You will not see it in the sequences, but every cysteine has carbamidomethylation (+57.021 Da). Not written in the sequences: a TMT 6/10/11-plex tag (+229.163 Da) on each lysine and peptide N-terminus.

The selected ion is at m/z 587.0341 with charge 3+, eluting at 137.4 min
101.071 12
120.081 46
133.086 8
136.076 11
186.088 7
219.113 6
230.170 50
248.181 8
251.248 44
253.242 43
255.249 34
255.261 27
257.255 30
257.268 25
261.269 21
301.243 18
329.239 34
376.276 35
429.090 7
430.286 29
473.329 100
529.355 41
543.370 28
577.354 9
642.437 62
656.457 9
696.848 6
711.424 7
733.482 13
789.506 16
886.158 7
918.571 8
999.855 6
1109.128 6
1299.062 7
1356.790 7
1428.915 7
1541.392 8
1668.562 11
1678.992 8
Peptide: VTVLFAGQQIPK
Estimated confidence: 0.99
Mods: only the fixed ones
Chemical formula: C77[13C]8H141N17[15N]2O20
Monoisotopic mass: 1758.0809 Da
Protein match: Filamin-B-like (A0A3Q2DPS8)
Location: 328-339
Neutral mass: 1758.080 Da
Order taken from the database: A6-I10
Fragment annotation:
| m/z | ion |
|---|---|
| 101.071 | imm Q |
| 120.081 | imm F |
| 186.088 | internal GQ |
| 219.113 | internal FA |
| 230.170 | tag ion |
| 301.243 | a1 |
| 329.239 | b1 |
| 376.276 | y1 |
| 430.286 | b2 |
| 473.329 | y2 |
| 529.355 | b3 |
| 642.437 | b4 |
| 789.506 | b5 |

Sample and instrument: Species: Cyprinodon variegatus. The sample: run type: fraction series; material: liver; sex: male; TMT mix: 5 ethinyl estradiol 100 ng/L pools and 5 solvent control (DMSO) pools; time: 7 days exposure. The proteins were cleaved with trypsin. The mass spectrometer was LTQ Orbitrap Elite.